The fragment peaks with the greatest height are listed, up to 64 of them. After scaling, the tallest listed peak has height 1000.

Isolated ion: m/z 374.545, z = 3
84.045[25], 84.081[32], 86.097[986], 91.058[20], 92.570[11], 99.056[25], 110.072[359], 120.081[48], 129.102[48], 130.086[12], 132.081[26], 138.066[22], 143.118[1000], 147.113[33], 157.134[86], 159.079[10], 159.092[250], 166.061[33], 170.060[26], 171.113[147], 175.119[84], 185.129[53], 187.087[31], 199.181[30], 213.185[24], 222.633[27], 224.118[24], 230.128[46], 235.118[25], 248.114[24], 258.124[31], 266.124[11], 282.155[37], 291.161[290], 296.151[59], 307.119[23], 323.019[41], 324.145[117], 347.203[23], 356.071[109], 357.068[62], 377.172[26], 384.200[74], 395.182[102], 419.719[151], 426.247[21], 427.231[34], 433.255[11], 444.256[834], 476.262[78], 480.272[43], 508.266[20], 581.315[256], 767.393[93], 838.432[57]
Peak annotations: immonium L/I (86.097), immonium H (110.072), a2 (143.118), int. IA-CO (157.134), immonium W (159.092), b2 (171.113), y1 (175.119), int. IA (185.129), y4(2+) (222.633), int. AW-CO (230.128), int. HP (235.118), int. AW (258.124), y5-H2O(2+) (282.155), y5(2+) (291.161), int. WH-CO (296.151), int. WH (324.145), y3 (347.203), y6(2+) (384.200), int. AWH (395.182), y7(2+) (419.719), y4-H2O (426.247), y4-NH3 (427.231), y4 (444.256), y8(2+) (476.262), int. IAWH (508.266), y5 (581.315), y6 (767.393), y7 (838.432)
First choice: GIIAWHPTAR (prob. 99%)
Modifications: none
Calculated mass: 1120.6142 Da
Intensity explained: 87%
Protein match: Coronin-1B (CORO1B, Q9BR76)
Organism: Homo sapiens
Residues the ladder does not order: G1-I2, T8-A9

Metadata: The origin of the sample is Homo sapiens. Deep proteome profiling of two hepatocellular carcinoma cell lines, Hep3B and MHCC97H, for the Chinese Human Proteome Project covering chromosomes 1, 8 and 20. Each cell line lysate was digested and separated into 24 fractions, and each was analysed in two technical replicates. Sample conditions: run type: fraction series; strain: MHCC97H; material: cells; health: hepatocellular carcinoma; method: Q Exactive, data-dependent LC-MS/MS; fraction: fraction 14. Fragmentation used: HCD.